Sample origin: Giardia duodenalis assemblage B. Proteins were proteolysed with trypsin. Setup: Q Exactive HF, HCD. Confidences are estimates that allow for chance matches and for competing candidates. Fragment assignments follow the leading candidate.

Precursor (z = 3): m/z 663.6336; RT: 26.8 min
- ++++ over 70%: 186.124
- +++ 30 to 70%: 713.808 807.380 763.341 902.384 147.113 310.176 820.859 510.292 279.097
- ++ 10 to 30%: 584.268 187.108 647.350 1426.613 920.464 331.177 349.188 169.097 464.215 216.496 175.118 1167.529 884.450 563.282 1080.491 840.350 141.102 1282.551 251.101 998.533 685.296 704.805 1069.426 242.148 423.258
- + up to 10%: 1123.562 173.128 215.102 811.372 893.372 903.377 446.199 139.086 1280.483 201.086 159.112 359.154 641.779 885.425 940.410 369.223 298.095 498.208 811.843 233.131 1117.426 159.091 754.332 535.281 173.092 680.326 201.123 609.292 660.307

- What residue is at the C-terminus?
  K (lysine).

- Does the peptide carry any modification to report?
  Yes. Modification entry: carbamidomethylation on C10 and carbamidomethylation on C12.

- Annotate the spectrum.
  147.113 y1; 310.176 y2; 423.258 y3; 510.292 y4; 647.350 y5; 807.380 y6; 920.464 y7; 1080.491 y8; 1167.529 y9; 584.268 y9++; 1282.551 y10; 641.779 y10++; 685.296 y11++; 1426.613 y12; 713.808 y12++; 763.341 y13++; 820.859 y14++; 902.384 y15++; 186.124 b2; 349.188 b3; 464.215 b4; 563.282 b5; 1069.426 b10; 704.805 y12-H2O++; 754.332 y13-H2O++; 811.843 y14-H2O++; 893.372 y15-H2O++; 169.097 b2-NH3; 331.177 b3-H2O; 446.199 b4-H2O; 173.128 int SL-CO; 187.108 int DV-CO; 201.123 int SL; 215.102 int DV; 251.101 int YD-CO; 279.097 int YD; 298.095 int C[Carbamidomethyl]H; 359.154 int DVGS

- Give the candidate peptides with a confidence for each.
  GKYDVGSDSC[Carbamidomethyl]IC[Carbamidomethyl]HSLYK
Confidence in the match: very strong